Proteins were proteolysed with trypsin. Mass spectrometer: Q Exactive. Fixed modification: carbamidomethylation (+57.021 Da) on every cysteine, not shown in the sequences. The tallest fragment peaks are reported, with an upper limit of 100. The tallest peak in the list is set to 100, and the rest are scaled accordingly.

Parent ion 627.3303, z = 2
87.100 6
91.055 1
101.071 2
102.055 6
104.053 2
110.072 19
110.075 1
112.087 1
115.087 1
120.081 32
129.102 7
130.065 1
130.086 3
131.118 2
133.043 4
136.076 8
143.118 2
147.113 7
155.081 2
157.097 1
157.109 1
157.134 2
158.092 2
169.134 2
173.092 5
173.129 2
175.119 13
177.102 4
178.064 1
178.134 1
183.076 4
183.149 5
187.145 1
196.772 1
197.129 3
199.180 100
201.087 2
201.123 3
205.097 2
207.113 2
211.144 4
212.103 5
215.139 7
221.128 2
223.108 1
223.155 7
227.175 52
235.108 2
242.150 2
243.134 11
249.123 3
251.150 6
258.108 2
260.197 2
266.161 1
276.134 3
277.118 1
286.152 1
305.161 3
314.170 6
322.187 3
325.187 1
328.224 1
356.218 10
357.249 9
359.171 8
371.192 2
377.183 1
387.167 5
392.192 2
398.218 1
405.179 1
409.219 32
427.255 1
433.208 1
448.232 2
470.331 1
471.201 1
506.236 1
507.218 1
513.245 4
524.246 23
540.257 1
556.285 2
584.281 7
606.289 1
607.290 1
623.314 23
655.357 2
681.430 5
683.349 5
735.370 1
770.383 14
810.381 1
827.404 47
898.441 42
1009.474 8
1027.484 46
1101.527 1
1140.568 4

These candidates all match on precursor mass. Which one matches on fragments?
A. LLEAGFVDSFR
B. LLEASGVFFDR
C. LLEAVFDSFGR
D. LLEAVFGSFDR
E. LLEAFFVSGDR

Answer: A
Matched b and y ions stand at 13 for A, 10 for B, 8 for C, 9 for D and 8 for E.

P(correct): 0.99
Fragment matches:
| m/z | ion |
|---|---|
| 102.055 | imm E |
| 112.087 | imm R-NH3 |
| 120.081 | imm F |
| 157.109 | y1-H2O |
| 158.092 | y1-NH3 |
| 173.092 | int(EA-CO) |
| 175.119 | y1 |
| 177.102 | int(GF-CO) |
| 183.076 | int(EA-H2O) |
| 199.180 | a2 |
| 201.087 | int(EA) |
| 205.097 | int(GF) |
| 207.113 | int(SF-CO) |
| 215.139 | int(LE-CO) |
| 227.175 | b2 |
| 235.108 | int(SF) |
| 243.134 | int(LE) |
| 258.108 | int(EAG) |
| 276.134 | int(AGF) |
| 305.161 | y2-NH3 |
| 314.170 | int(LEA) |
| 322.187 | y2 |
| 328.224 | a3 |
| 356.218 | b3 |
| 371.192 | int(LEAG) |
| 377.183 | y6-NH3 2+ |
| 392.192 | y3-NH3 |
| 405.179 | int(EAGF) |
| 409.219 | y3 |
| 427.255 | b4 |
| 506.236 | y4-H2O |
| 507.218 | y4-NH3 |
| 524.246 | y4 |
| 606.289 | y5-NH3 |
| 623.314 | y5 |
| 770.383 | y6 |
| 810.381 | y7-NH3 |
| 827.404 | y7 |
| 898.441 | y8 |
| 1009.474 | y9-H2O |
| 1027.484 | y9 |
| 1140.568 | y10 |